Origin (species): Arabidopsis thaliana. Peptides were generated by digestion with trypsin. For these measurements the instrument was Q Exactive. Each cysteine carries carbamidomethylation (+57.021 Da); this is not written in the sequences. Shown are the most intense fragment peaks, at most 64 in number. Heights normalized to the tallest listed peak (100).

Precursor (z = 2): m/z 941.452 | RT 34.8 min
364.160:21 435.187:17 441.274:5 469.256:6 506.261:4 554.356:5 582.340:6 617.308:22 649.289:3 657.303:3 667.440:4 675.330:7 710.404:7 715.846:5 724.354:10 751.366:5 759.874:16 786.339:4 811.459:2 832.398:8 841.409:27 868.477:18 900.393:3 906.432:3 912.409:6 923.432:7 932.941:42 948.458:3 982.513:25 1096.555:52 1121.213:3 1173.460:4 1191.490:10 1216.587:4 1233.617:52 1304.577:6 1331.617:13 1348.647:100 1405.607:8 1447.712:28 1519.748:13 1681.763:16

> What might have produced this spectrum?
AEYAVDHNNGTGALFFR (0.99)

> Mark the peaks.
435.187 b4, 469.256 y3, 582.340 y4, 617.308 y11(2+), 649.289 b6, 710.404 y6, 715.846 y13-NH3(2+), 724.354 y13(2+), 751.366 y14-NH3(2+), 759.874 y14(2+), 786.339 b7, 811.459 y7, 832.398 y15-H2O(2+), 841.409 y15(2+), 868.477 y8, 900.393 b8, 932.941 prec-NH3(2+), 982.513 y9, 1096.555 y10, 1216.587 y11-NH3, 1233.617 y11, 1331.617 y12-NH3, 1348.647 y12, 1447.712 y13

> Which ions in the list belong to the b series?
b4, b6, b7 and b8.

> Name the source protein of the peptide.
Protein TOC75-3, chloroplastic (TOC75-3, Q9STE8), residues 797 to 813 (not unique: other genes encoding it, 4).